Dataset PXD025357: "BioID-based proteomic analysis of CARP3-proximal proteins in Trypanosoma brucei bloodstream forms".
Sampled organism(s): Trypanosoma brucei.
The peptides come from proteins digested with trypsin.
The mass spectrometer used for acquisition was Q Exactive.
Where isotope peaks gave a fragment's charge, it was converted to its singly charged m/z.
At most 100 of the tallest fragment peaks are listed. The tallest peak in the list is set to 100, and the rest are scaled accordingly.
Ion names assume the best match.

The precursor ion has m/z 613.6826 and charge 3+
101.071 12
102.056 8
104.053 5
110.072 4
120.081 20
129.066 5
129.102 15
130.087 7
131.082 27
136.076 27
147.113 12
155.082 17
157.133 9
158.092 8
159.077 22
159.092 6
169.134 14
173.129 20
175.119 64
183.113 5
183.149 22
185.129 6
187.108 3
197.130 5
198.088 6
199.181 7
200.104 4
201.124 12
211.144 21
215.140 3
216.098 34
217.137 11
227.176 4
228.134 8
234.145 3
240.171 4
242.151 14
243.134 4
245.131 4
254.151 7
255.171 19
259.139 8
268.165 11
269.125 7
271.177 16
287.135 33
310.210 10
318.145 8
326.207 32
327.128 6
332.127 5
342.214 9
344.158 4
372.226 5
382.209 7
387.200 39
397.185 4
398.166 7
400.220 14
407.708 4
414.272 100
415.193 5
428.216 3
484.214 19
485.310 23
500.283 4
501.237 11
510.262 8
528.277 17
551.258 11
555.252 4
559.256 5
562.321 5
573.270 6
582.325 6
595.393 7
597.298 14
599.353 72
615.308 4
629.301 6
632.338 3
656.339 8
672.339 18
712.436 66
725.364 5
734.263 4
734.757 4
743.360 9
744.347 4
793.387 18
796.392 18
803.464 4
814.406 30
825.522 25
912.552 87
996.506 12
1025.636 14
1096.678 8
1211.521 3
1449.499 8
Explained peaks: 101.07 = immonium Q; 129.07 = internal AG; 129.10 = y1-H2O; 130.09 = y1-NH3; 131.08 = a2; 147.11 = y1; 155.08 = internal PG; 157.13 = internal AI-CO; 159.08 = b2; 173.13 = internal IS-CO; 183.11 = internal IS-H2O; 185.13 = internal AI; 198.09 = b3-H2O; 199.18 = internal LI-CO; 200.10 = internal QA; 201.12 = internal IS; 216.10 = b3; 227.18 = internal LI; 228.13 = internal IN; 242.15 = internal IQ; 259.14 = a4; 268.17 = internal PGI; 269.13 = b4-H2O; 287.14 = b4; 344.16 = internal QSQ; 372.23 = a5; 382.21 = b5-H2O; 400.22 = b5; 414.27 = y4; 415.19 = internal QSQA; 485.31 = y5; 500.28 = a6; 510.26 = b6-H2O; 528.28 = b6; 582.33 = y6-NH3; 597.30 = b7-H2O; 599.35 = y6; 615.31 = b7; 712.44 = y7; 725.36 = b8-H2O; 796.39 = b9-H2O; 803.46 = y16-H2O^2+; 814.41 = b9; 825.52 = y8; 912.55 = y9; 996.51 = b11-H2O; 1025.64 = y10; 1096.68 = y11
Rank 1: SAGAIQSQAISLINAPGIK (almost certain, 99%)
Modified residues: none; Molecular formula: C80H139N23O26; Calculated mass: 1838.0262 Da; Bond coverage: 15 of 18; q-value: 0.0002; Source protein: Thioredoxin, putative (Tb04.1H19.870, Q584E2); Position in protein: 126-144; Protein's organism: Trypanosoma brucei; Observed mass: 1838.026 Da; Order not shown by the fragments: S1-A2, P16-I18